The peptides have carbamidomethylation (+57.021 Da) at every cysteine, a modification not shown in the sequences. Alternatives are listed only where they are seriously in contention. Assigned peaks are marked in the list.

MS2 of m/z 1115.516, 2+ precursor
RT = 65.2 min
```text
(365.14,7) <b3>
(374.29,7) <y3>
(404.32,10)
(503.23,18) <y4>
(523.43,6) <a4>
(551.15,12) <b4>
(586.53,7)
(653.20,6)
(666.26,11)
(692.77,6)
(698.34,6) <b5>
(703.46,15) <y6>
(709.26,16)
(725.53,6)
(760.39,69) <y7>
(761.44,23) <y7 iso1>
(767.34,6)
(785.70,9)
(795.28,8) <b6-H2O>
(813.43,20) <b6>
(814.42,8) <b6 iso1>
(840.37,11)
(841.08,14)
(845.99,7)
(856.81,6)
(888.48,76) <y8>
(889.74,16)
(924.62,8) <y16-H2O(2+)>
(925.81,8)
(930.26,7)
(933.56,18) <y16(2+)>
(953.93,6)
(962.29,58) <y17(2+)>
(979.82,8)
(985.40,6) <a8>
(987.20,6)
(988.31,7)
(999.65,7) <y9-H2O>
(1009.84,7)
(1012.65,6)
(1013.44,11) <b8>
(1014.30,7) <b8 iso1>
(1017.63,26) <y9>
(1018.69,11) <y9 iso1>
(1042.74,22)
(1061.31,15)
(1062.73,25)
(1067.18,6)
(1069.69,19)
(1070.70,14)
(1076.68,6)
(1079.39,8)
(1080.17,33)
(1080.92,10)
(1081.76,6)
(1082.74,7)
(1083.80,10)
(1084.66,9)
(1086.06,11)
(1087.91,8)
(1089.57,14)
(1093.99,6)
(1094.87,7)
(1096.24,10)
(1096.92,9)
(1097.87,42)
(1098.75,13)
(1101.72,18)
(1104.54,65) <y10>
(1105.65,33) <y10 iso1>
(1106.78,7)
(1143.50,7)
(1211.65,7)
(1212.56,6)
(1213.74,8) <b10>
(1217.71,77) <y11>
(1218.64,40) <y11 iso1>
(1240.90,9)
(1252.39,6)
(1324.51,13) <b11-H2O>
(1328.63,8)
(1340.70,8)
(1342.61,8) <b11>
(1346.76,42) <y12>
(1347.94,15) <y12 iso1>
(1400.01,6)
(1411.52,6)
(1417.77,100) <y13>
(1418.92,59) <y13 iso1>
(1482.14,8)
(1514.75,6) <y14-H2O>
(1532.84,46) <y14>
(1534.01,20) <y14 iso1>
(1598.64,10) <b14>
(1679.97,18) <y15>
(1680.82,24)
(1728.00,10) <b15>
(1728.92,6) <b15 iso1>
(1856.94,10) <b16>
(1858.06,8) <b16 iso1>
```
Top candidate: FCGWFDAELSEKGAEEAKR
Match confidence: confident
Mods: only the fixed ones
Explained intensity: 62%
Cleavages seen: 15 of 18
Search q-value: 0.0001
Source protein: Phosphoglycerate mutase 2 (Pgam2, O70250)
Protein positions: 22-40
Residues the ladder does not order: F1-C2, A17-R19

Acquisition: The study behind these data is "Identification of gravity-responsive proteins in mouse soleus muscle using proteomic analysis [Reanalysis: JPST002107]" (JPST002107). This one is from Mus musculus. Proteins were proteolysed with trypsin. For these measurements the instrument was LTQ Orbitrap Elite and fragmentation was done by CID. Fragments were measured at unit resolution, so match them within 0.5 m/z.